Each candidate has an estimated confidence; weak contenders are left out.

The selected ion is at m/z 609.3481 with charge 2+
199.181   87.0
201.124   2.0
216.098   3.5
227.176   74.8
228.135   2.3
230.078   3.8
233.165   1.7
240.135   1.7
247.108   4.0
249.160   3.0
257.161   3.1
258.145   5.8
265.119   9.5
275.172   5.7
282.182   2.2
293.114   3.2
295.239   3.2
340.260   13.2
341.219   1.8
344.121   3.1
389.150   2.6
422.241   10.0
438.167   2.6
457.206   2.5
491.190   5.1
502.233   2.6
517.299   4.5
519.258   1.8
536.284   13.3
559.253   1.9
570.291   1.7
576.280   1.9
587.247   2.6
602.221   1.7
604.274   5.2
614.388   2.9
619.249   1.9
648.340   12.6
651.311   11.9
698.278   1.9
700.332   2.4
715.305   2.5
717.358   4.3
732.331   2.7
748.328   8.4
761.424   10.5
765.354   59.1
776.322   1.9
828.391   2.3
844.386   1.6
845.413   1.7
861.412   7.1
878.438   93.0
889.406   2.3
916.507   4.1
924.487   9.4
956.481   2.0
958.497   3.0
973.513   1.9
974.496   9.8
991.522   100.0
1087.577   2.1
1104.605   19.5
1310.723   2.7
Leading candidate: ILILNDNFQK, probability 99%
Modifications: none
Backbone bonds with an ion: 8 of 9
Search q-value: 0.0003
Protein: Nucleoporin NUP82 (NUP82, P40368)
Taxon: Saccharomyces cerevisiae
Neutral mass: 1216.682 Da
Termini: one end was not made by the enzyme
Residues whose order the peaks leave open: Q9-K10
What each peak is:
mz,ion
275.17,y2
422.24,y3
536.28,y4
651.31,y5
765.35,y6
878.44,y7
991.52,y8
1104.61,y9
227.18,b2
340.26,b3
257.16,y2-H2O
258.15,y2-NH3
519.26,y4-NH3
748.33,y6-NH3
861.41,y7-NH3
973.51,y8-H2O
974.50,y8-NH3
1087.58,y9-NH3
199.18,a2
228.14,LN internal
230.08,ND internal
341.22,ILN internal
344.12,NDN internal
457.21,LNDN internal
491.19,NDNF internal

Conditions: The sample was taken from Saccharomyces cerevisiae. The sample: material: affinity pull-down eluate. enzyme=trypsin. The instrument in this experiment was Orbitrap Fusion Lumos. Fragments with a clear isotope pattern were recalculated as singly charged ions.